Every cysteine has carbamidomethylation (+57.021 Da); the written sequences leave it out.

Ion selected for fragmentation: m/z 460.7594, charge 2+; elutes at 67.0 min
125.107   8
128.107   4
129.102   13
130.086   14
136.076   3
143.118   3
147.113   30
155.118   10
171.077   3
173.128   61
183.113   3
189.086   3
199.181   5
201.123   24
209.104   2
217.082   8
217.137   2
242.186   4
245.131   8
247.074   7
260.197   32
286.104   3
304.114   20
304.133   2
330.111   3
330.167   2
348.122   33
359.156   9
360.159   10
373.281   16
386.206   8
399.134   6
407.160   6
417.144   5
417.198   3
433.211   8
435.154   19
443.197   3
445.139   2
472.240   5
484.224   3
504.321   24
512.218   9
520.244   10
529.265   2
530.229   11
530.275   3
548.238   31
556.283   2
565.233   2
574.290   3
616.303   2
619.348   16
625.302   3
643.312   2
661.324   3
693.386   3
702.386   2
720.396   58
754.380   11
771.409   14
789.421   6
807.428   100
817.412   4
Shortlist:
1. LSTDMLIK (confidence 99%)
Chemical formula: C40H73N9O13S | Monoisotopic mass: 919.5049 Da | Explained intensity: 79% | Cleavages seen: 7 of 7 | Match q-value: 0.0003 | Taxon: Trichoplusia ni | Measured neutral mass: 919.504 Da | Residues the ladder does not order: none
Peak identities:
y1-H2O 129.102
y1-NH3 130.086
y1 147.113
int. ST-H2O 171.077
a2 173.128
b2-H2O 183.113
int. ST 189.086
b2 201.123
int. TD 217.082
int. ML-CO 217.137
y2-H2O 242.186
int. ML 245.131
int. DM 247.074
y2 260.197
int. STD-H2O 286.104
int. STD 304.114
int. TDM-H2O 330.111
int. TDM 348.122
int. DML 360.159
y3 373.281
b4 417.198
int. STDM 435.154
y4 504.321
a5 520.244
b5-H2O 530.229
b5 548.238
y5 619.348
b6-H2O 643.312
b6 661.324
y6-H2O 702.386
y6 720.396
y7-H2O 789.421
y7 807.428

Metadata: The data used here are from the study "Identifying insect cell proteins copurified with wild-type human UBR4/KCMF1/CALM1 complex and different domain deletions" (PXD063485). The sample derives from Trichoplusia ni. Recorded for this sample: strain: High Five cells; material: purified recombinant human UBR4/KCMF1/CALM1 complex with copurified insect proteins; extract: HisTrap affinity and size-exclusion purification. Enzymatic digestion was performed using trypsin. Peptides were fragmented with HCD and the spectra were recorded on Orbitrap Exploris 480.